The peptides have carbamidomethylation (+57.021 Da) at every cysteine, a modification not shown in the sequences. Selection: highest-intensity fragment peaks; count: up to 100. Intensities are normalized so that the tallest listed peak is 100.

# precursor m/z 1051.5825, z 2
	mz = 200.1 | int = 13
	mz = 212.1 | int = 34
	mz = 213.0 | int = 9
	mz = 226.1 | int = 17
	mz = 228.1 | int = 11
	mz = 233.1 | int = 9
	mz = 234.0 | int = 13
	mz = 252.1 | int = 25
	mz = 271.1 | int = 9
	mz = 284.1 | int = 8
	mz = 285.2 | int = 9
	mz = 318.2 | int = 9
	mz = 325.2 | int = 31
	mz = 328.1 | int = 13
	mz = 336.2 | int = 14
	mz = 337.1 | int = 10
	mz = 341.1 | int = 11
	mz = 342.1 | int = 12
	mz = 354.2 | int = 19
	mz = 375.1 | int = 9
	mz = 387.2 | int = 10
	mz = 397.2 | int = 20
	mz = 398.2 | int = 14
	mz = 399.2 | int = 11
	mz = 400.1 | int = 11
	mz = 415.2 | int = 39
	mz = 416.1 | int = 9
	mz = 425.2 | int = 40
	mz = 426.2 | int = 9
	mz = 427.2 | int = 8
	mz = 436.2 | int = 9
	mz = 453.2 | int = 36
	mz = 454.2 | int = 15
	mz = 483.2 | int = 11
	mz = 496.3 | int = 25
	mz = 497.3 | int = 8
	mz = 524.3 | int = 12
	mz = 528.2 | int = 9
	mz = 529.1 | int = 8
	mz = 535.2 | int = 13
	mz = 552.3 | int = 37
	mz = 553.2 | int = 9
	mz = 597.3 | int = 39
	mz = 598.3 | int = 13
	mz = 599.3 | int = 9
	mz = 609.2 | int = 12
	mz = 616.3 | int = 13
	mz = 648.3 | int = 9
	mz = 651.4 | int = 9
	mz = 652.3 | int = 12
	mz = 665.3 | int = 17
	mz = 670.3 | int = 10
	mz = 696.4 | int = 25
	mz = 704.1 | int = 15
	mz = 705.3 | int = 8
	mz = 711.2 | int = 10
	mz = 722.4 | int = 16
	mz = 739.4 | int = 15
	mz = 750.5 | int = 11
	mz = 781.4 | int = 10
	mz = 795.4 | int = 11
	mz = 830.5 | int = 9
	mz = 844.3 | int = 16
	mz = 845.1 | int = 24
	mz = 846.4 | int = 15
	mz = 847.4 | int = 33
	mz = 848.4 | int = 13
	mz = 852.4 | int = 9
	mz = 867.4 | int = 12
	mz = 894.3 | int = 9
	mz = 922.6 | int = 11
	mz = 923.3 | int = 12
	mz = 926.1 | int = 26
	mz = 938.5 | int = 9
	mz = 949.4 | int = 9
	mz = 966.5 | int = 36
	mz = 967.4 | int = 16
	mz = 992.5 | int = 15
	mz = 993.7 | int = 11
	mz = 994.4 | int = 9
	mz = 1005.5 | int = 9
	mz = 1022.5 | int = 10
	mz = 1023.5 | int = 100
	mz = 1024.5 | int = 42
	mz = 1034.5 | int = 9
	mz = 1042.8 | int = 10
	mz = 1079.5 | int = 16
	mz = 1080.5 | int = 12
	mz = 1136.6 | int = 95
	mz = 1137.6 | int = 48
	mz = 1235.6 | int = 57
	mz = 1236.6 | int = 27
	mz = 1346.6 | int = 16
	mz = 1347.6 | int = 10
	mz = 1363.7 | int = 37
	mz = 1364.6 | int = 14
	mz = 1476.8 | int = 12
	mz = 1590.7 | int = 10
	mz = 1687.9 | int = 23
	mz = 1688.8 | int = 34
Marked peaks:
y2 226.1
y3 354.2
y4 425.2
y5 496.3
y6 597.3
y7 696.4
y8 795.4
y11 1023.5
y12 1136.6
y13 1235.6
y14 1363.7
y15 1476.8
y16 1590.7
y17 1687.9
y18²⁺ 926.1
b2 252.1
b3 415.2
b6 739.4
b7 867.4
b9 1079.5
y3-H2O 336.2
y11-H2O 1005.5
b2-H2O 234.0
b3-H2O 397.2
b5-NH3 609.2
b6-NH3 722.4
b8-NH3 949.4
a3 387.2
a8 938.5
y10 or b8 966.5
b3 M+1 416.1
y4 M+1 426.2
y5 M+1 497.3
y11 M+1 1024.5
b9 M+1 1080.5
y12 M+1 1137.6
y13 M+1 1236.6
y14 M+1 1364.6
Rank 1: DK[Label:13C(6)15N(2)]YPNLQVIGGNVVTAAQAK[Label:13C(6)15N(2)] (very strong, 99%)
Chemical formula: C80[13C]12H152N22[15N]4O29 | Calculated monoisotopic mass: 2101.1503 Da | Precursor error: +0.1 ppm | Matched intensity: 53% | Cleavages seen: 15 of 19 | Source protein: Inosine-5'-monophosphate dehydrogenase 2 (IMPDH2, P12268) | Position in protein: 292-311 | Precursor neutral mass: 2101.150 Da | Order taken from the database: D1-K2, G10-N12, A19-K20

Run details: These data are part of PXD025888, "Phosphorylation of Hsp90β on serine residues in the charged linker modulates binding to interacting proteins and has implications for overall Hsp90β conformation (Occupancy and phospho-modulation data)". Biological source: Homo sapiens. The instrument in this experiment was Orbitrap Fusion. The fragment scans are low resolution (about ±0.5 m/z).